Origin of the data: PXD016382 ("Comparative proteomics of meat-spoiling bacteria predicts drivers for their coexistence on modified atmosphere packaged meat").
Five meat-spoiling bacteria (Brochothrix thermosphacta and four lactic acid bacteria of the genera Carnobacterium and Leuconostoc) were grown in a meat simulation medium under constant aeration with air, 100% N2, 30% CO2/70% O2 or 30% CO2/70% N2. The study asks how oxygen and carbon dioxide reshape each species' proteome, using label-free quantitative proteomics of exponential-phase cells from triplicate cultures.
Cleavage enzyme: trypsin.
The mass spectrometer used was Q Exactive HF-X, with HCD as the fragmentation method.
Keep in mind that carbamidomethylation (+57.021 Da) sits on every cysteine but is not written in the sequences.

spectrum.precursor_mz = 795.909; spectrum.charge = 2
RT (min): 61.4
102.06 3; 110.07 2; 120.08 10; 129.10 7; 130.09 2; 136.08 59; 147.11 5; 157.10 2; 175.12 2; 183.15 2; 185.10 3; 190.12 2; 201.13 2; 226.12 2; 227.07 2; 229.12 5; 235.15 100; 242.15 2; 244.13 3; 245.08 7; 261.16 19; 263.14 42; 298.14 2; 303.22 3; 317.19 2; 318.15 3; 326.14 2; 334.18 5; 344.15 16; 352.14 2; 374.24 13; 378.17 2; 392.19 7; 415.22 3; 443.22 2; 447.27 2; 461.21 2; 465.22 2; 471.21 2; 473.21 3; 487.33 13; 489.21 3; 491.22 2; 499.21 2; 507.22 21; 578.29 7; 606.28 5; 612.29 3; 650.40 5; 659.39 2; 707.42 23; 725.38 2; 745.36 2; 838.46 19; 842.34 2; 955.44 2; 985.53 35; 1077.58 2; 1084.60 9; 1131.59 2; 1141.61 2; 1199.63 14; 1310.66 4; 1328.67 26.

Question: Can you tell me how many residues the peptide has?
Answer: Residue count: 13.

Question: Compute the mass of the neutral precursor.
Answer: By the relation M = (m/z − 1.00728) × 2, M is 1589.803 Da.

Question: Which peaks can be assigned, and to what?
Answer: 147.11 y1 +K; 261.16 y2 +N; 374.24 y3 +L; 487.33 y4 +L; 650.40 y5 +Y; 707.42 y6 +G; 838.46 y7 +M; 985.53 y8 +F; 1084.60 y9 +V; 1199.63 y10 +D; 1328.67 y11 +E; 263.14 b2 +YV; 392.19 b3 +E; 507.22 b4 +D; 606.28 b5 +V; 129.10 y1-H2O; 130.09 y1-NH3; 244.13 y2-NH3; 1310.66 y11-H2O; 489.21 b4-H2O; 235.15 a2; 578.29 a5; 201.13 internal-VE-CO; 227.07 internal-ED-H2O; 229.12 internal-VE; 245.08 internal-ED; 326.14 internal-VED-H2O; 334.18 internal-GYL; 344.15 internal-VED; 352.14 internal-MGY; 443.22 internal-VEDV; 447.27 internal-GYLL; 465.22 internal-MGYL; 491.22 internal-EDVF; 499.21 internal-FMGY; 102.06 imm E; 120.08 imm F; 136.08 imm Y

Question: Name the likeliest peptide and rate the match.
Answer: YVEDVFMGYLLNK
Reliability: almost certain

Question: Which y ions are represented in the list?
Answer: y1, y2, y3, y4, y5, y6, y7, y8, y9, y10 and y11.